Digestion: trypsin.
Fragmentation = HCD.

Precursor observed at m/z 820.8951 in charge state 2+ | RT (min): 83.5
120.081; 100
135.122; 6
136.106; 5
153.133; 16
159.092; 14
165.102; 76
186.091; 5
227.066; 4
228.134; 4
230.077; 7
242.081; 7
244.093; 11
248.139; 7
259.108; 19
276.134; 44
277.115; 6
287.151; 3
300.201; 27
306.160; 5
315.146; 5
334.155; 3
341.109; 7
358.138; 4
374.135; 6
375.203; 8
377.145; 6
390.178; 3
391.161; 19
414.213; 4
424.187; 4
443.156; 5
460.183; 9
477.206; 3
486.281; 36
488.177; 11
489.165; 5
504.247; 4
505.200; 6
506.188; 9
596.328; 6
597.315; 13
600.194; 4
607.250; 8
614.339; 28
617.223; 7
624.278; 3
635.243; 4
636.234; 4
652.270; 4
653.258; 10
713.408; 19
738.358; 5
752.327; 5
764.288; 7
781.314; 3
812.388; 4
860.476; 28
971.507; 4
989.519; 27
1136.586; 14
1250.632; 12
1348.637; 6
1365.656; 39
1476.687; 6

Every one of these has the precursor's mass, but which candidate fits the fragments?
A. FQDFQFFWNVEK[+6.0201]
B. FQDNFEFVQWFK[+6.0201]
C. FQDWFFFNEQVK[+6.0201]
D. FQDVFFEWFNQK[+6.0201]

Candidate B. Counting the matched b and y ions gives 5 for A, 15 for B, 5 for C and 5 for D.

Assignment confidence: almost certain
Peak assignments: 153.13: y_1; 300.20: y_2; 486.28: y_3; 614.34: y_4; 713.41: y_5; 860.48: y_6; 989.52: y_7; 1136.59: y_8; 1250.63: y_9; 1365.66: y_10; 276.13: b_2; 391.16: b_3; 505.20: b_4; 652.27: b_5; 781.31: b_6; 135.12: y_1-H2O; 136.11: y_1-NH3; 596.33: y_4-H2O; 597.32: y_4-NH3; 971.51: y_7-H2O; 1348.64: y_10-NH3; 1476.69: y_11-NH3; 738.36: y_11-H2O++; 259.11: b_2-NH3; 374.14: b_3-NH3; 488.18: b_4-NH3; 635.24: b_5-NH3; 764.29: b_6-NH3; 248.14: a_2; 477.21: a_4; 624.28: a_5; 812.39: parent-NH3++; 228.13: int(VQ); 230.08: int(DN); 244.09: int(QD); 277.12: int(FE); 287.15: int(QW-CO); 306.16: int(WF-CO); 315.15: int(QW); 334.16: int(WF); 358.14: int(QDN); 375.20: int(FVQ); 377.15: int(DNF); 414.21: int(VQW); 424.19: int(FEF); 504.25: int(EFVQ); 506.19: int(DNFE); 120.08: imm F; 159.09: imm W